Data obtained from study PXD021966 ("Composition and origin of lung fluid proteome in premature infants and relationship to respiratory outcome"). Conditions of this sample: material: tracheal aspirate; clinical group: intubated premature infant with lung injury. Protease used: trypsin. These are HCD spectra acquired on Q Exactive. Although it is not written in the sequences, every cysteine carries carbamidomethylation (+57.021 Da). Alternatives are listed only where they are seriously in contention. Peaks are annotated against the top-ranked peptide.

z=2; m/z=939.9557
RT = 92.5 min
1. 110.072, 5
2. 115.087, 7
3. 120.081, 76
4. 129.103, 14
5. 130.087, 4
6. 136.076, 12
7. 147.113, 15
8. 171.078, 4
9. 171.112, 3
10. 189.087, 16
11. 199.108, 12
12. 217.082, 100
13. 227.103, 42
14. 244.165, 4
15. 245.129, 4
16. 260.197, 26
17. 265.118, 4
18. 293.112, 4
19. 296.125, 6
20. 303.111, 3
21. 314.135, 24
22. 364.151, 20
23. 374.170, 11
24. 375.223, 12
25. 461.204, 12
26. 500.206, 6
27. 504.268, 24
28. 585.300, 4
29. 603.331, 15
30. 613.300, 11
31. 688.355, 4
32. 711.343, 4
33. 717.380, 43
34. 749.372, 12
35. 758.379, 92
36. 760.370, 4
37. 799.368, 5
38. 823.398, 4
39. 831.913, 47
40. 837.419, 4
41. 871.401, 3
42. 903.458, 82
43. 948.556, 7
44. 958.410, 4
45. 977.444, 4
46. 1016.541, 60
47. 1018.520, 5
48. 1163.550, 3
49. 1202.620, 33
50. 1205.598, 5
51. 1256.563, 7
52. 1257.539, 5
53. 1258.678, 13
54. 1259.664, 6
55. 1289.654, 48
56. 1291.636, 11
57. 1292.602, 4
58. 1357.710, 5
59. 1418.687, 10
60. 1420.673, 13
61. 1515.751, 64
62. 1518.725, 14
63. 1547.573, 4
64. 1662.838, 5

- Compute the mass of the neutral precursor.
  Using (m/z − 1.00728) × 2, the mass is 1877.897 Da.

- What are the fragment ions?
  147.113	y1 +K
260.197	y2 +L
375.223	y3 +D
504.268	y4 +E
603.331	y5 +V
717.380	y6 +N
903.458	y7 +W
1016.541	y8 +L
1202.620	y9 +W
1289.654	y10 +S
1418.687	y11 +E
1515.751	y12 +P
758.379	y12 2+
831.913	y13 2+ +F
217.082	b2 +SE
364.151	b3 +F
461.204	b4 +P
129.103	y1-H2O
130.087	y1-NH3
749.372	y12-H2O 2+
823.398	y13-NH3 2+
189.087	a2
199.108	internal PE-CO
227.103	internal PE
245.129	internal FP
296.125	internal PES-H2O
314.135	internal PES
374.170	internal EFP
613.300	internal PESWL
120.081	Imm-F

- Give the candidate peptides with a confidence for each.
  SEFPESWLWNVEDLK
How sure: 99%